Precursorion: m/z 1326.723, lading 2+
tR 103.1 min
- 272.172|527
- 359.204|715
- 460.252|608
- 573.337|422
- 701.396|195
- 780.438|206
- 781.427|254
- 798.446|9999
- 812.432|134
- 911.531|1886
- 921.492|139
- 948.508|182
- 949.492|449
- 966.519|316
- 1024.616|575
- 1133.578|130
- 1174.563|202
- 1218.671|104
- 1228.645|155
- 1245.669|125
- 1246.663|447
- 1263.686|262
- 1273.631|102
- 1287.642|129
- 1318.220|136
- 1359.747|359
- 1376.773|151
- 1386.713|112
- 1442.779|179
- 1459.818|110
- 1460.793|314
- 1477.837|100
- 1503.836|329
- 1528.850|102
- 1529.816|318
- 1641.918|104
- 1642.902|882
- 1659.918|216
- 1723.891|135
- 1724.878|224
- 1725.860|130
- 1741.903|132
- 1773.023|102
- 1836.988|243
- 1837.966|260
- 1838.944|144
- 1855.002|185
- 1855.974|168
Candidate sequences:
  QGGLLVNFHPSILTC[Trioxidation]LLPQLTSPR, probability 90%
Intensity explained: 83%; Bond coverage: 11 of 23; Organism: Homo sapiens; Precursor neutral mass: 2651.431 Da
Interpreted peaks: y7 798.446, y8 911.531, y3 359.204, y4 460.252, y9 1024.616, y2 272.172, b9-NH3 949.492, b12-NH3 1246.663, y5 573.337, b13-NH3 1359.747, b9 966.519, b14-NH3 1460.793, b12 1263.686, b17-NH3 1837.966, y7-NH3 781.427, b17-H2O 1836.988, b16-NH3 1724.878, y7-H2O 780.438, y6 701.396, b9-H2O 948.508, b13 1376.773, b16-H2O 1723.891, b8-NH3 812.432, b16 1741.903, b11-NH3 1133.578, b12-H2O 1245.669, b14-H2O 1459.818

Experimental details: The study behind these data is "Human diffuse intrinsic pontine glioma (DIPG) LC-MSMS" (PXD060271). The sample was obtained from Homo sapiens. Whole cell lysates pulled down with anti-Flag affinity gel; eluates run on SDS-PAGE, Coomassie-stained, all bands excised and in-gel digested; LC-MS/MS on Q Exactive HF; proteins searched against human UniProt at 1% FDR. Recorded for this sample: material: cells; extract: anti-Flag immunoprecipitation. Protein cleavage by trypsin. Fragment spectra were generated by HCD and measured on Q Exactive HF.